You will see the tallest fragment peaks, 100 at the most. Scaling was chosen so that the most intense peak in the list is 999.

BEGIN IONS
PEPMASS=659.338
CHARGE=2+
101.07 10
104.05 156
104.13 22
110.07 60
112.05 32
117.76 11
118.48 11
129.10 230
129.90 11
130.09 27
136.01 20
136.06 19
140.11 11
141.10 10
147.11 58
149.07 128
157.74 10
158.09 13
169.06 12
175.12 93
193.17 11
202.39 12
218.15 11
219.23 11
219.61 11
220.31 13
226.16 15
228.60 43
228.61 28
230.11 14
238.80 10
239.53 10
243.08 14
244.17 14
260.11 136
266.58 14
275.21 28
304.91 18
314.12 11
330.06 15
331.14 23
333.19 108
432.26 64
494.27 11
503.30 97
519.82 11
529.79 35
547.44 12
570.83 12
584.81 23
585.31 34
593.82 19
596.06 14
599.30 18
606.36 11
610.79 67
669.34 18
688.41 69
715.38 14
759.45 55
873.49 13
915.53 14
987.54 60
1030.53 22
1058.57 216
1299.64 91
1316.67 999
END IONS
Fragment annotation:
| m/z | ion |
|---|---|
| 101.07 | imm(Q) |
| 104.05 | imm(M) |
| 158.09 | y1-NH3 |
| 175.12 | y1 |
| 243.08 | b2-NH3 |
| 260.11 | b2 |
| 314.12 | b3-NH3 |
| 331.14 | b3 |
| 333.19 | y3 |
| 432.26 | y4 |
| 494.27 | y9^2+ |
| 503.30 | y5 |
| 529.79 | y10^2+ |
| 584.81 | y11-H2O^2+ |
| 585.31 | y11-NH3^2+ |
| 593.82 | y11^2+ |
| 688.41 | y6 |
| 759.45 | y7 |
| 873.49 | y8 |
| 987.54 | y9 |
| 1058.57 | y10 |
Candidate sequences:
1. MQANNAK(cam)AVSAR (confidence 0.90)
Matched intensity: 36%; Backbone bonds with an ion: 10 of 11; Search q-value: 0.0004; Organism: Mus musculus; Precursor neutral mass: 1316.661 Da

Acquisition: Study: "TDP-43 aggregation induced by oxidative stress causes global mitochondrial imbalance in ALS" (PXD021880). Sample species: Mus musculus. Proteolytic enzyme: trypsin. Spectra from Q Exactive HF. Charge deconvolution was applied to those fragments whose charge was readable.